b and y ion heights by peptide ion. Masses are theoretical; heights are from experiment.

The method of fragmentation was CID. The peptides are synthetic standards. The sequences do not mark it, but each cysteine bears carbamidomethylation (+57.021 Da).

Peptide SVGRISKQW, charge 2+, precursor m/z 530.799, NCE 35
187.108=4 <b2>, 205.097=20 <y1>,
244.129=6 <b3>, 333.156=8 <y2>,
364.724=4 <b7^2+>, 400.230=6 <b4>,
409.238=8 <y6^2+>, 428.754=100 <b8^2+>,
437.748=30 <y7^2+>, 461.251=5 <y3>,
487.283=8 <y8^2+>, 513.314=37 <b5>,
548.283=3 <y4>, 600.346=8 <b6>,
661.367=2 <y5>, 728.441=82 <b7>,
817.468=7 <y6>, 856.500=24 <b8>,
874.489=13 <y7>

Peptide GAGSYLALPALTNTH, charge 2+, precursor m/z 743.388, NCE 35
273.119=1 <b4>, 371.167=2 <y3>,
436.183=2 <b5>, 472.215=6 <y4>,
549.267=6 <b6>, 585.299=4 <y5>,
620.304=12 <b7>, 656.336=2 <y6>,
733.388=23 <b8>, 753.389=100 <y7>,
830.441=1 <b9>, 866.473=37 <y8>,
901.478=2 <b10>, 937.510=36 <y9>,
1014.562=5 <b11>, 1050.594=14 <y10>,
1115.609=2 <b12>, 1213.658=3 <y11>

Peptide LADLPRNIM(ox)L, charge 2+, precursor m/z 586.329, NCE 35
185.128=7 <b2>, 279.137=12 <y2>,
300.155=39 <b3>, 380.213=5 <y6^2+>,
392.221=2 <y3>, 413.239=20 <b4>,
436.755=6 <y7^2+>, 447.264=5 <b8^2+>,
494.268=5 <y8^2+>, 506.264=14 <y4>,
510.292=2 <b5>, 520.781=99 <b9^2+>,
529.787=7 <y9^2+>, 662.365=3 <y5>,
666.393=2 <b6>, 759.418=100 <y6>,
780.436=3 <b7>, 872.502=8 <y7>,
893.520=24 <b8>, 987.529=20 <y8>,
1040.556=3 <b9>, 1058.566=2 <y9>

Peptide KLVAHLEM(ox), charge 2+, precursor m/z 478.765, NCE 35
166.053=54 <y1>, 242.186=17 <b2>,
295.096=24 <y2>, 308.642=5 <y5^2+>,
331.721=2 <b6^2+>, 341.255=37 <b3>,
396.242=44 <b7^2+>, 408.180=51 <y3>,
412.292=51 <b4>, 414.718=5 <y7^2+>,
545.239=51 <y4>, 549.351=68 <b5>,
616.276=80 <y5>, 662.435=76 <b6>,
715.344=95 <y6>, 791.477=100 <b7>,
828.428=90 <y7>

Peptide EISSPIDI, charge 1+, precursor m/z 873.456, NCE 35
330.166=1 <b3>, 360.213=2 <y3>,
417.198=5 <b4>, 457.266=100 <y4>,
514.251=8 <b5>, 544.298=43 <y5>,
627.335=32 <b6>, 742.362=59 <b7>

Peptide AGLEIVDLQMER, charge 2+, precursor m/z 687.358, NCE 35
242.150=3 <b3>, 304.162=7 <y2>,
371.193=15 <b4>, 435.202=24 <y3>,
445.724=1 <y7^2+>, 484.277=26 <b5>,
563.261=31 <y4>, 566.787=3 <y9^2+>,
583.345=30 <b6>, 623.329=6 <y10^2+>,
651.840=2 <y11^2+>, 676.345=10 <y5>,
698.372=7 <b7>, 791.372=84 <y6>,
811.456=18 <b8>, 890.440=100 <y7>,
939.515=15 <b9>, 1003.524=36 <y8>,
1070.555=8 <b10>, 1132.567=9 <y9>,
1199.598=8 <b11>